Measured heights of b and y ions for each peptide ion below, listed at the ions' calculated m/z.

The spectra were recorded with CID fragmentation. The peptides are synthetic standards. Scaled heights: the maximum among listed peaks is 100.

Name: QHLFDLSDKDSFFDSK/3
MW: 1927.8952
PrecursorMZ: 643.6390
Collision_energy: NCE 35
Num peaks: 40
234.145 48 y2
266.125 1 b2
321.156 1 b5++
322.158 1 y5++
349.172 4 y3
377.698 1 b6++
379.209 1 b3
421.214 1 b7++
423.187 1 y7++
478.727 3 b8++
487.235 21 y8++
496.240 7 y4
526.277 2 b4
542.775 2 b9++
544.748 9 y9++
588.264 9 y10++
600.288 1 b10++
643.309 1 y5
644.806 13 y11++
702.320 35 y12++
717.338 1 b12++
730.341 17 y6
754.388 1 b6
790.873 1 b13++
832.396 100 y14++
841.420 40 b7
845.368 25 y7
848.386 19 b14++
891.902 5 b15++
900.926 1 y15++
956.447 1 b8
973.463 4 y8
1084.542 1 b9
1088.490 2 y9
1175.521 1 y10
1199.569 1 b10
1286.601 1 b11
1288.606 1 y11
1403.633 1 y12
1433.670 1 b12

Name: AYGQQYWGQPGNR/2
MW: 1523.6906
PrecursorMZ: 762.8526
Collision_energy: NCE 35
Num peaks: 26
235.108 1 b2
289.162 1 y2
292.129 1 b3
346.183 2 y3
420.188 3 b4
443.236 100 y4
489.233 1 y8++
548.246 6 b5
553.262 2 y9++
571.295 7 y5
617.292 2 y10++
628.316 40 y6
645.802 14 y11++
711.310 12 b6
727.334 4 y12++
814.395 27 y7
897.389 19 b7
954.410 6 b8
977.459 19 y8
1082.469 54 b9
1105.517 9 y9
1179.522 1 b10
1233.576 1 y10
1236.543 1 b11
1290.597 2 y11
1350.586 2 b12

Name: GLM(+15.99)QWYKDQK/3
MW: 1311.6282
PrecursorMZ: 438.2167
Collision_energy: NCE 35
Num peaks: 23
138.089 1 y2++
147.113 1 y1
171.113 9 b2
195.603 1 y3++
259.650 1 y4++
275.171 13 y2
318.148 2 b3
390.198 1 y3
446.207 1 b4
462.226 1 b7++
498.251 9 y7++
518.293 1 y4
519.739 27 b8++
571.769 100 y8++
583.769 1 b9++
628.311 1 y9++
632.286 1 b5
681.357 1 y5
795.349 1 b6
867.436 1 y6
923.444 1 b7
995.495 1 y7
1038.471 1 b8